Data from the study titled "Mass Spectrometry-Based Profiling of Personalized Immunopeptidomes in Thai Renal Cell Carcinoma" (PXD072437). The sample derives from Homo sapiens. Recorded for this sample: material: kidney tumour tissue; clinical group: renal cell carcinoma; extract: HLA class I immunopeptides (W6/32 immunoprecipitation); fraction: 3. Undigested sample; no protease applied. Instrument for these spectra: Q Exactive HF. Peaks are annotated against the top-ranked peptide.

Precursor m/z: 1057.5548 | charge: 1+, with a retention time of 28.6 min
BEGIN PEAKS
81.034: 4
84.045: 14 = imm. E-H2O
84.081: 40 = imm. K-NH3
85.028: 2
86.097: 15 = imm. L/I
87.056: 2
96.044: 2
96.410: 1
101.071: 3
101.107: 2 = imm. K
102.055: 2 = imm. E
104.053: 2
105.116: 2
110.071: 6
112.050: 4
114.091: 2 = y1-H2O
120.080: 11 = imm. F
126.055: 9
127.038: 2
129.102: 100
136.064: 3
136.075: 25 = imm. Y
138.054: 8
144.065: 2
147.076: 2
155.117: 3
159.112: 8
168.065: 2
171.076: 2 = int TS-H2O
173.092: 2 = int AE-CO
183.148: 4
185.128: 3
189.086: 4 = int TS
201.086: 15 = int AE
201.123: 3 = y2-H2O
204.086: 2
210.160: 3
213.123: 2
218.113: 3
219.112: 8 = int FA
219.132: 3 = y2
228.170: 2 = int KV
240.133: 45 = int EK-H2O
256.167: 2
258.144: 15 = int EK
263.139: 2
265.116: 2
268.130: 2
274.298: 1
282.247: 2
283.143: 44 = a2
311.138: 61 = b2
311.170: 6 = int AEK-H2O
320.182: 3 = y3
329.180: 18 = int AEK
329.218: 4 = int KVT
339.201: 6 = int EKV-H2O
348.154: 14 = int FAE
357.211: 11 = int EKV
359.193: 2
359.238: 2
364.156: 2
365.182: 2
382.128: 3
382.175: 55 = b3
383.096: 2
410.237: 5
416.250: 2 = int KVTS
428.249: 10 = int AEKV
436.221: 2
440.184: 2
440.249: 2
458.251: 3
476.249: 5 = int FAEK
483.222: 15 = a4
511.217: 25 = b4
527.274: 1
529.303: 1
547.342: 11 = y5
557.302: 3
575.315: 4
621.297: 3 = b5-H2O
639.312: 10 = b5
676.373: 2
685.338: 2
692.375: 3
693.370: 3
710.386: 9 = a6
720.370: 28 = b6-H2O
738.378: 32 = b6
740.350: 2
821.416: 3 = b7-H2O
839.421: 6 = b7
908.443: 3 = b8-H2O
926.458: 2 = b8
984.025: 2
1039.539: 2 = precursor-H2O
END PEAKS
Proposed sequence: YFAEKVTSL
Confidence: 99%
Lower-ranked matches: none
Elemental formula: C50H76N10O15; Calculated mass: 1056.5492 Da; Share of listed intensity explained: 71%; Source protein: Cysteine-rich protein 2 (CRIP2, P52943); Residues: 134-142